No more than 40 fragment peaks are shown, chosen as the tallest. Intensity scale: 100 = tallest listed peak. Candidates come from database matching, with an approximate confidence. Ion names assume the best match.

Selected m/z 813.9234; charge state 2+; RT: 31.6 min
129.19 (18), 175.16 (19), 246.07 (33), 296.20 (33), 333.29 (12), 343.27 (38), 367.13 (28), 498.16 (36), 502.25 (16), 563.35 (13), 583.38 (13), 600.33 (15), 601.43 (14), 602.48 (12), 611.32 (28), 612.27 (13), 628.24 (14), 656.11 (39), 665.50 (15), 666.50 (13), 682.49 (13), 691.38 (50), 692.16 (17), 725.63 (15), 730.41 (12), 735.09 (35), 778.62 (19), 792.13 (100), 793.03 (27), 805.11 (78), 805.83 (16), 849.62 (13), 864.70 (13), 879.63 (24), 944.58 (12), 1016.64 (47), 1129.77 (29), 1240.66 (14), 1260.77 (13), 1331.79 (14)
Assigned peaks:
246.07 → y2 +VK
502.25 → y5 +GQA
665.50 → y6 +Y
778.62 → y7 +L
879.63 → y8 +T
1016.64 → y9 +H
1129.77 → y10 +L
1260.77 → y11 +M
1331.79 → y12 +A
735.09 → y13++ +H
296.20 → b3 +TGH
367.13 → b4 +A
498.16 → b5 +M
611.32 → b6 +L
849.62 → b8 +HT
563.35 → b10++ +LY
656.11 → b12++ +GQ
691.38 → b13++ +A
129.19 → y1-H2O
730.41 → b7-H2O
944.58 → b9-H2O
583.38 → a6
805.11 → precursor-H2O++
805.83 → precursor-NH3++
612.27 → b6 isotope
Candidate: TGHAMLHTLYGQAVK [confident, 99%]
Chemical formula: C72H115N21O20S | Theoretical neutral mass: 1625.8348 Da | Precursor mass error: -1.6 ppm | Matched intensity: 66% | Neutral mass: 1625.832 Da

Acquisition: The origin of the sample is Methylorubrum extorquens PA1. Recorded for this sample: strain: PA1; material: bacterial cells. Proteins were subjected to digestion with trypsin. The instrument was Orbitrap Fusion, and the fragmentation method was HCD. Fragments were measured at unit resolution, so match them within 0.5 m/z.